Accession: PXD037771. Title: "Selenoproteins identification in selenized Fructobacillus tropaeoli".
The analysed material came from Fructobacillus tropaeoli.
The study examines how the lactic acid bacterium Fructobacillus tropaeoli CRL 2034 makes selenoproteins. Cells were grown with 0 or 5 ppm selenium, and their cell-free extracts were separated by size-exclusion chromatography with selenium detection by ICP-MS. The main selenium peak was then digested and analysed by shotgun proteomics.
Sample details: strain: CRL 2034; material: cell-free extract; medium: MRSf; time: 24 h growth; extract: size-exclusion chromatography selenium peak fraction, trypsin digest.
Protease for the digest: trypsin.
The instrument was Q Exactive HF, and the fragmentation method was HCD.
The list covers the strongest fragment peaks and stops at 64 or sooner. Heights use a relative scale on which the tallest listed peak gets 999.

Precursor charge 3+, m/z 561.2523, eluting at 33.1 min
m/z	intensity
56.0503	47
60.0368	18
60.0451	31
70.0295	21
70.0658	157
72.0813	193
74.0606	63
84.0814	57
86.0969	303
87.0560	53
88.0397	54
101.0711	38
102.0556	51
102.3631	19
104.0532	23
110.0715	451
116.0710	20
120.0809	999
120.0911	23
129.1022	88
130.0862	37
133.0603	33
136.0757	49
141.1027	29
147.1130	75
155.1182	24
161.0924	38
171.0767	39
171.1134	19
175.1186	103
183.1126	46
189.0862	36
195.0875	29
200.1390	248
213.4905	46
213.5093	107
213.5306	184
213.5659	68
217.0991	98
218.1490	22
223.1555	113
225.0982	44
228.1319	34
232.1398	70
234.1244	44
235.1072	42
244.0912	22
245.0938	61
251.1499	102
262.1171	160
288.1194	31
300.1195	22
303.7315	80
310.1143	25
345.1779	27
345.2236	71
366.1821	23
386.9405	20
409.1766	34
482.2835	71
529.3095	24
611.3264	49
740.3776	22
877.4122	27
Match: FNFSHGDHEEHLGR
Estimated confidence: 99%
PTMs: none; Formula: C73H100N24O23; Theoretical neutral mass: 1680.7393 Da; Precursor error: -2.5 ppm; Bonds covered: 8 of 13; Protein match: Pyruvate kinase (FTRO_0020520, A0A3F3GXP2); Observed mass: 1680.735 Da
Annotation: {"imm. F": 120.0809, "imm. H": 110.0715, "imm. L/I": 86.0969, "b2": 262.1171, "int. HL-CO": 223.1555, "y1": 175.1186, "int. HL": 251.1499, "y4": 482.2835, "y3": 345.2236, "y2": 232.1398, "b2-NH3": 245.0938, "imm. D": 88.0397, "imm. N": 87.0560, "imm. E": 102.0556, "y5": 611.3264, "a2": 234.1244, "int. SH": 225.0982, "int. FS": 235.1072, "imm. S": 60.0451, "int. HG": 195.0875, "y7": 877.4122, "int. HGD": 310.1143, "y6": 740.3776, "int. LG": 171.1134}